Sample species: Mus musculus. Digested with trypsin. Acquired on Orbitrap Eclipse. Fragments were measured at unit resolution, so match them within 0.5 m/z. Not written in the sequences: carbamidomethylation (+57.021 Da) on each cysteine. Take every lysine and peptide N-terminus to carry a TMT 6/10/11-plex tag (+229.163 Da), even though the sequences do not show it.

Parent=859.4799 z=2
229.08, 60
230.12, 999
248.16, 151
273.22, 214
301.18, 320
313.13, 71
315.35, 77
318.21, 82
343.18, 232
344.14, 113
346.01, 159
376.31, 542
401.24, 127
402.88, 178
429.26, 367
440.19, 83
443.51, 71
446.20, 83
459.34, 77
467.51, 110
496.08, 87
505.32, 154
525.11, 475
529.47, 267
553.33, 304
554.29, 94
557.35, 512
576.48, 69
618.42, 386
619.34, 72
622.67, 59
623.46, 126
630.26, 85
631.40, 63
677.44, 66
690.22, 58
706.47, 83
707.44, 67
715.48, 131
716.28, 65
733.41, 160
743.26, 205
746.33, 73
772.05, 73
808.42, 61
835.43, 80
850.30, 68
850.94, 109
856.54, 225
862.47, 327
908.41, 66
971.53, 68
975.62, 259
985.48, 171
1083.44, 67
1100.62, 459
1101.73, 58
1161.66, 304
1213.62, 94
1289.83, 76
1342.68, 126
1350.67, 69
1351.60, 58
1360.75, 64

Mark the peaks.
m/z 376.31: y1 +K
m/z 505.32: y2 +E
m/z 618.42: y3 +L
m/z 733.41: y4 +D
m/z 862.47: y5 +E
m/z 975.62: y6 +L
m/z 1161.66: y7 +W
m/z 1289.83: y8 +Q
m/z 301.18: b1 +A
m/z 429.26: b2 +Q
m/z 557.35: b3 +Q
m/z 743.26: b4 +W
m/z 856.54: b5 +L
m/z 985.48: b6 +E
m/z 1100.62: b7 +D
m/z 1213.62: b8 +L
m/z 1342.68: b9 +E
m/z 1083.44: b7-17
m/z 273.22: a1
m/z 401.24: a2
m/z 529.47: a3
m/z 715.48: a4 or y4-18
m/z 619.34: y3+i
m/z 1101.73: b7+i

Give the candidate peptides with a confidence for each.
AQQWLEDLEK, probability 99%

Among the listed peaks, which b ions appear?
b1, b2, b3, b4, b5, b6, b7, b8 and b9.

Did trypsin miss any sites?
None present.

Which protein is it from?
Ras-related protein Rab-17 (Rab17, P35292), residues 109 to 118.

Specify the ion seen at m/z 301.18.
You are looking at b1 at m/z 301.18, which corresponds to the first residue (A), charge 1+.